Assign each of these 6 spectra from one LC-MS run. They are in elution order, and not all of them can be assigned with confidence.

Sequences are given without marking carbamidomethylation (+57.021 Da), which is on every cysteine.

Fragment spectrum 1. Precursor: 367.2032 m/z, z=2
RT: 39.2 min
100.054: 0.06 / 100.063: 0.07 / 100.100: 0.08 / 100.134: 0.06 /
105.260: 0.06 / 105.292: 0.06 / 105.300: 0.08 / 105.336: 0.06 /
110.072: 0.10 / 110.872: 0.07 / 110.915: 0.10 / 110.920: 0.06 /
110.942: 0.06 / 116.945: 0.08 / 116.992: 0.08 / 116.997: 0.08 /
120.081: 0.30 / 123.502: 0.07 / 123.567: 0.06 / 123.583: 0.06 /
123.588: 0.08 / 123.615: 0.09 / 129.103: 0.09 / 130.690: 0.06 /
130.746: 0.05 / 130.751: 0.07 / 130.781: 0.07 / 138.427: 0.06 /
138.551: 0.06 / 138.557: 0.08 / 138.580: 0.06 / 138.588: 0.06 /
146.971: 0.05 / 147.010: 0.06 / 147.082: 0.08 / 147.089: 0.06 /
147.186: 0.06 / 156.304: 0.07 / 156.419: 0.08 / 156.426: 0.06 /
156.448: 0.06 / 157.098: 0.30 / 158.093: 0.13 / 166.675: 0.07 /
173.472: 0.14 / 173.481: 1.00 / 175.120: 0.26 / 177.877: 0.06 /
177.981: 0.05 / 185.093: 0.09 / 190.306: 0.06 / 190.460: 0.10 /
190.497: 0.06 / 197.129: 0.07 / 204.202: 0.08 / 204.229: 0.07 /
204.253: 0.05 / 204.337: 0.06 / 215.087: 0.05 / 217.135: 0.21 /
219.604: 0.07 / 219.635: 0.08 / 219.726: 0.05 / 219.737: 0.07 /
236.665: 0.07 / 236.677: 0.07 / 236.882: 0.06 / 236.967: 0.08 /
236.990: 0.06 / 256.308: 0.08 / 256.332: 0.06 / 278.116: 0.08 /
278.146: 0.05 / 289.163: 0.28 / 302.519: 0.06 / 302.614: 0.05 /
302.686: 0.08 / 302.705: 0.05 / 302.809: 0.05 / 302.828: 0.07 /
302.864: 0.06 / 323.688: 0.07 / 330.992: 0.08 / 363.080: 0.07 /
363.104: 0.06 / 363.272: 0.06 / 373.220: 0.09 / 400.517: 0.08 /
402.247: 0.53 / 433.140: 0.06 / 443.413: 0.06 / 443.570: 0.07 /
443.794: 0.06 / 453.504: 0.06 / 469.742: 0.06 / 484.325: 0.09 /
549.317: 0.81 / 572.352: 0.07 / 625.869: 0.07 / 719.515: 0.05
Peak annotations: 549.32 -> y5; 402.25 -> y4; 120.08 -> imm. F; 157.10 -> a2; 289.16 -> y3; 175.12 -> y1; 158.09 -> y1-NH3; 185.09 -> b2; 323.69 -> y6 2+
Possible peptides:
- SPFLGGR (favoured, 80%)
- something unlisted (outside chance, 20%)
Neutral mass: 732.392 Da

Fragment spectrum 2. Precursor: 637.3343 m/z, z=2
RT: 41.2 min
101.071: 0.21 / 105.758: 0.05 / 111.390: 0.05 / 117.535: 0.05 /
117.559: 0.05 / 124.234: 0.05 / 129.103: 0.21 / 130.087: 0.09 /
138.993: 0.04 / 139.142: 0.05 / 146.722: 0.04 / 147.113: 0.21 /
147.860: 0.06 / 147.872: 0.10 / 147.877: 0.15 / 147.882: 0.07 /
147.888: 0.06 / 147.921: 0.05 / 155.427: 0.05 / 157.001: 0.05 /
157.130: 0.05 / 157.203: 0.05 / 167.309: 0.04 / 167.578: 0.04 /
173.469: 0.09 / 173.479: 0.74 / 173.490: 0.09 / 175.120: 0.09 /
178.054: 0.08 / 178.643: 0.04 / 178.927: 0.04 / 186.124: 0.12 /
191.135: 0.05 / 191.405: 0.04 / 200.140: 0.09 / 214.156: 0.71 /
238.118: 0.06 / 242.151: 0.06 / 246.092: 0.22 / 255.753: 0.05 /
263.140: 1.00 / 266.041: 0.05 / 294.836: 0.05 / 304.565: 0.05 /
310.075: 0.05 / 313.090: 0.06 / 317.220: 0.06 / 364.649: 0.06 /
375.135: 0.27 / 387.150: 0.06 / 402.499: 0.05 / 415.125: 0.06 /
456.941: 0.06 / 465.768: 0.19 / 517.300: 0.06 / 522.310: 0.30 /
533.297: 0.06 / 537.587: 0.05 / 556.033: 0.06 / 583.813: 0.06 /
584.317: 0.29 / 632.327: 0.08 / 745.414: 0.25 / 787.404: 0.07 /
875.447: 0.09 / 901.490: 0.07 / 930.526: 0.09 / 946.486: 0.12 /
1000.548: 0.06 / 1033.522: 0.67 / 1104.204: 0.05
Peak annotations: no assignments
Possible peptides: unidentified
Neutral mass: 1272.654 Da

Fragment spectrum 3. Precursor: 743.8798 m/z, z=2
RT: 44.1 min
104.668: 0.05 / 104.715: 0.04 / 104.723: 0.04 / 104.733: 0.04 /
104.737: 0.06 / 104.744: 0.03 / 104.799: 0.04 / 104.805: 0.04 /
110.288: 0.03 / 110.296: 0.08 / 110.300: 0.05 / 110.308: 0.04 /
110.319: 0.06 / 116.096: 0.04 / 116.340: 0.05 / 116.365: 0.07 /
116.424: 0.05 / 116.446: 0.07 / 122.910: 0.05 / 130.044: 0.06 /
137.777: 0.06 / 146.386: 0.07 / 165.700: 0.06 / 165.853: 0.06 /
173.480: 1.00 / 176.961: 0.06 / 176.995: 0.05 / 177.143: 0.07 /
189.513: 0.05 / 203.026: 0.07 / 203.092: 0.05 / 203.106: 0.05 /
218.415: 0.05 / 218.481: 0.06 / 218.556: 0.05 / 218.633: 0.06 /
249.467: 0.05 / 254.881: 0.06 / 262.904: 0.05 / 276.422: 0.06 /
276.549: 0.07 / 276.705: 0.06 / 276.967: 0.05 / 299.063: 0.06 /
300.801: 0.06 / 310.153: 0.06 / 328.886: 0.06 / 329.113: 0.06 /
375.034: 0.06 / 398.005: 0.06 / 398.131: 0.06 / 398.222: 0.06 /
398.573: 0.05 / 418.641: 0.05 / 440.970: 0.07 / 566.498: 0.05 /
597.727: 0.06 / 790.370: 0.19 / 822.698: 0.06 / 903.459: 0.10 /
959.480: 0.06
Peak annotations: 959.48 -> y7
Possible peptides:
- LM(+15.99)PVAHPHRPCR (uncertain, 60%)
- something unlisted (uncertain, 40%)
Neutral mass: 1485.745 Da

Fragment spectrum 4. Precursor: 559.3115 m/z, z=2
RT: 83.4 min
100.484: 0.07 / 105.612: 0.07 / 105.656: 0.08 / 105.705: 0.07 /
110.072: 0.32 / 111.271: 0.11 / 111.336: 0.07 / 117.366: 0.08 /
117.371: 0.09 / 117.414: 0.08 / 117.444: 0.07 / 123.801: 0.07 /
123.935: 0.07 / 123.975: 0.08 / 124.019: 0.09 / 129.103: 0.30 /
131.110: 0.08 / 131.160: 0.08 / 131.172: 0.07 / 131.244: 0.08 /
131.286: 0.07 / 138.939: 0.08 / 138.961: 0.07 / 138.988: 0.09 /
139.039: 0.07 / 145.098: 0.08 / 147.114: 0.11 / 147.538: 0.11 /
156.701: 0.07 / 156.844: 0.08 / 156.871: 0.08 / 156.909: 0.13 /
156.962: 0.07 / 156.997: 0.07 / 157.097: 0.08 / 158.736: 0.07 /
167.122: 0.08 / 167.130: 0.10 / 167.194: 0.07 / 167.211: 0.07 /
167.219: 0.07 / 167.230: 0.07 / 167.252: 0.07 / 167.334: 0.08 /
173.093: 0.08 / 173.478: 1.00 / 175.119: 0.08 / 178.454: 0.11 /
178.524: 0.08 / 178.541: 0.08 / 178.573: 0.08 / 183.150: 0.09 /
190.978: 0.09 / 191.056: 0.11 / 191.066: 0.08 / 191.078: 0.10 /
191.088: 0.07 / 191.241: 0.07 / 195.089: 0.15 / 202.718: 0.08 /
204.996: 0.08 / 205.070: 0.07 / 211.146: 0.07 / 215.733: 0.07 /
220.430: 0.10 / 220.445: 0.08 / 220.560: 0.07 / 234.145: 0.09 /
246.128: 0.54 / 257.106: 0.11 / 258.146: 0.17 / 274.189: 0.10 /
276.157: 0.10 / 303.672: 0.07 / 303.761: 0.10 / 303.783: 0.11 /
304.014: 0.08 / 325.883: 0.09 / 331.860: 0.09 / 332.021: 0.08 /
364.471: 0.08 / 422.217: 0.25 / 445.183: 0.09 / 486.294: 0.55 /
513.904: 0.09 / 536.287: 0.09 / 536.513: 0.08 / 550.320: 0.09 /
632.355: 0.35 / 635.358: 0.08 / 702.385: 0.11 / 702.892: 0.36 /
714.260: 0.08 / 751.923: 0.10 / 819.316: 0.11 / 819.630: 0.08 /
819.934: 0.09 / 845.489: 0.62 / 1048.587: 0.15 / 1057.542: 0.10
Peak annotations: no assignments
Possible peptides: no confident match
Neutral mass: 1116.608 Da

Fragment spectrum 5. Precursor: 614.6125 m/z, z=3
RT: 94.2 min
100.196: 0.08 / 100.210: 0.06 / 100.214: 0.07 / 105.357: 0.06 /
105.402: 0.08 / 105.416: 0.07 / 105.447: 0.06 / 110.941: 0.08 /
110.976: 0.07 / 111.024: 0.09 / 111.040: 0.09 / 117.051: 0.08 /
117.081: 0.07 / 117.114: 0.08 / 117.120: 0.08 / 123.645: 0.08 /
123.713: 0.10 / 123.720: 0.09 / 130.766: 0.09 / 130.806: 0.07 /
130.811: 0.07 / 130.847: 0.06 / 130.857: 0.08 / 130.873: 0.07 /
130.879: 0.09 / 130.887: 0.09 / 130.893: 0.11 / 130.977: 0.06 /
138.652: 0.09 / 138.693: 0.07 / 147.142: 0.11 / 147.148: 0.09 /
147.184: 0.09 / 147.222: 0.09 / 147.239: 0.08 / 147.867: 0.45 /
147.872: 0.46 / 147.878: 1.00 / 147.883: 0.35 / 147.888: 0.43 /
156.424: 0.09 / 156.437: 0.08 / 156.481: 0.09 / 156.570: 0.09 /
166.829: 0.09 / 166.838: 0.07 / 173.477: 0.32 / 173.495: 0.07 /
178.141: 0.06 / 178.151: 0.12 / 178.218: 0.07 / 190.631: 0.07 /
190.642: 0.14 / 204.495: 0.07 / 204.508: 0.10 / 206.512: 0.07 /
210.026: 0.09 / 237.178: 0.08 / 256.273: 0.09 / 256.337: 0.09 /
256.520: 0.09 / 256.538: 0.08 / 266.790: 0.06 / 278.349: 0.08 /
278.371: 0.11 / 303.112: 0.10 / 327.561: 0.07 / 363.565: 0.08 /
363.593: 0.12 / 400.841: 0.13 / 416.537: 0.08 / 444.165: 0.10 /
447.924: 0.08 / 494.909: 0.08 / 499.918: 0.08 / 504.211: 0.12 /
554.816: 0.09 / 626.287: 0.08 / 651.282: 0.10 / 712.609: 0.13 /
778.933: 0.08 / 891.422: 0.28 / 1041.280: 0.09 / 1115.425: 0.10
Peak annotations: no assignments
Possible peptides: none found
Neutral mass: 1840.816 Da

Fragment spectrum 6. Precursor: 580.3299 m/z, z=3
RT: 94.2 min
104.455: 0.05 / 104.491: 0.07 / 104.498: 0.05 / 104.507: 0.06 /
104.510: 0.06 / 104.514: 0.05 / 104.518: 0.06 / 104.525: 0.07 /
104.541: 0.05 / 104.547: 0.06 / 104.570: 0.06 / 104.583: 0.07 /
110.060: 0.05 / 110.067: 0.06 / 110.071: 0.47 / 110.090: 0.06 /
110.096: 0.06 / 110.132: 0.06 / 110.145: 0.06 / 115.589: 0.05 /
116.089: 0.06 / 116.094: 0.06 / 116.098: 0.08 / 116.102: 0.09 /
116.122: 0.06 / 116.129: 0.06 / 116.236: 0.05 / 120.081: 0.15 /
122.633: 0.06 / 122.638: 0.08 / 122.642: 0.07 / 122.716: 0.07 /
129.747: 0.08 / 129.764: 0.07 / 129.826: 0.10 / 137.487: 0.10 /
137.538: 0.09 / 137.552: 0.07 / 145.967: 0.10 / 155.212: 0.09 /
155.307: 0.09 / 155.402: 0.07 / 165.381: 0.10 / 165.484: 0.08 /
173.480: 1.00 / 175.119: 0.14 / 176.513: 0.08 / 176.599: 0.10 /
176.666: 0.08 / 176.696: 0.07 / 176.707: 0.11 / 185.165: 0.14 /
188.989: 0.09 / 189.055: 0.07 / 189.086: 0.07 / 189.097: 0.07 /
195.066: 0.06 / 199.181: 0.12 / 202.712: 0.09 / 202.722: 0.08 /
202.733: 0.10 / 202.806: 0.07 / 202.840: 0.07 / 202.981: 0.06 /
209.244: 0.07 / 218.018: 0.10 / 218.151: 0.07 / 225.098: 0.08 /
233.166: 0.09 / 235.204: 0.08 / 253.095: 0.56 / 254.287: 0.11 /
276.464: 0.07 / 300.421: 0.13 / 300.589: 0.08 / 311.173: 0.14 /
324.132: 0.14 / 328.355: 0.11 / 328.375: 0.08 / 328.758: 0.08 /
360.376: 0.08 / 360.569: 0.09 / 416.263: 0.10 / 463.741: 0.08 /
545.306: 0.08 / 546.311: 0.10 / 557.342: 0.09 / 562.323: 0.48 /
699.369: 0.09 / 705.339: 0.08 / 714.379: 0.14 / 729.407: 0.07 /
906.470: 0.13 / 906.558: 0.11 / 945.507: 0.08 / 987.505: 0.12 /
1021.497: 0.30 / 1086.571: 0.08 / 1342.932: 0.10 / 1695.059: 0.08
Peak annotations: no assignments
Possible peptides: none found
Neutral mass: 1737.968 Da

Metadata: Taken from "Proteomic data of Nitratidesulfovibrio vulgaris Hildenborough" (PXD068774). The sample was obtained from Nitratidesulfovibrio vulgaris str. Hildenborough. Recorded for this sample: strain: Hildenborough DSM 644; material: whole cell pellet; treatment: no sulfamethoxazole; dose: 0 µM; medium: hydrogen, acetate, sulfate; time: day 31, late stationary phase; extract: tryptic digest of crude extract. Digestion of the proteins employed trypsin. The instrument was Orbitrap Fusion, and the fragmentation method was HCD.